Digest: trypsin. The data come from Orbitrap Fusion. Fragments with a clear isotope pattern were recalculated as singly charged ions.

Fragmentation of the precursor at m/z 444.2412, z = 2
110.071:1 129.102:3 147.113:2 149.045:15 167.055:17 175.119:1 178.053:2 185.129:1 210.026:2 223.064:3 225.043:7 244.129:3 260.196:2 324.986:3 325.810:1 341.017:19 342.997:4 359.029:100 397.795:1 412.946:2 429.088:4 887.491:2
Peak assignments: 129.102: y1-H2O | 147.113: y1 | 110.071: Imm-H
ID: ASGFVHAAK 60%
Neutral mass: 886.468 Da